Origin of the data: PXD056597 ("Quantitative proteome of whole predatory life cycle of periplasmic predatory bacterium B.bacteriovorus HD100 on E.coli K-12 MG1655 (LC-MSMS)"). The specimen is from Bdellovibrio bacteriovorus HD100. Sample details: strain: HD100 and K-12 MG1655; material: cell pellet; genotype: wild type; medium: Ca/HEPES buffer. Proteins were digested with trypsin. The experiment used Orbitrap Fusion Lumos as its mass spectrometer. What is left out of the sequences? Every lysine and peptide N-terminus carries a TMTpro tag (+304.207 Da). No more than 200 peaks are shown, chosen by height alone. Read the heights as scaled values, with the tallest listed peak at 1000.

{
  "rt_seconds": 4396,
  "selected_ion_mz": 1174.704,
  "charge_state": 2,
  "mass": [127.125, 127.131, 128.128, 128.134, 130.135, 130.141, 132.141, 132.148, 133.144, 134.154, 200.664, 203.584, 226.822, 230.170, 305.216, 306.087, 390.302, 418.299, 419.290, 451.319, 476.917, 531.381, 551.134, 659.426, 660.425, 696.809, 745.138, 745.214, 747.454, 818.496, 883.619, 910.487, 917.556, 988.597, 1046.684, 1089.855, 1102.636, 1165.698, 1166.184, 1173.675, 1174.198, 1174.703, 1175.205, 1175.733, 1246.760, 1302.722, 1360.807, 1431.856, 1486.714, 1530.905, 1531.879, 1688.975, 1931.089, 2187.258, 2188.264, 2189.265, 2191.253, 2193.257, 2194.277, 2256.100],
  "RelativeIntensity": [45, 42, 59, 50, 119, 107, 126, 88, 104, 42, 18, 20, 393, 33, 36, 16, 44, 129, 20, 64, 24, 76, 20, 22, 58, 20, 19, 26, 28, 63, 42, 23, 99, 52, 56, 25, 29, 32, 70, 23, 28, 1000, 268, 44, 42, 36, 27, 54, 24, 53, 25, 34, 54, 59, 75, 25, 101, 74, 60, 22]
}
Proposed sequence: LIESAVANAEYKK (prob. 0.99)
PTMs: only the fixed ones
Elemental formula: C88[13C]21H181N19[15N]6O30
Explained intensity: 72%
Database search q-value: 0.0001
Protein's organism: Bdellovibrio bacteriovorus
Measured neutral mass: 2347.393 Da
Assigned peaks:
1174.70,p²⁺
1175.21,p²⁺+i
418.30,b1
132.14,reporter
130.14,reporter
130.14,reporter
133.14,reporter
917.56,b6
132.15,reporter
531.38,b2
1166.18,p-NH3²⁺
451.32,y1
818.50,b5
128.13,reporter
660.43,b3
1046.68,y3
1931.09,y12
1431.86,y7
1530.91,y8
988.60,b7
128.13,reporter
127.13,reporter
390.30,a1
134.15,reporter
1246.76,y5
883.62,y2
127.13,reporter
305.22,intact tag
1302.72,b10
1688.98,y10
1165.70,p-H2O²⁺
1102.64,b8
747.45,b4
1360.81,y6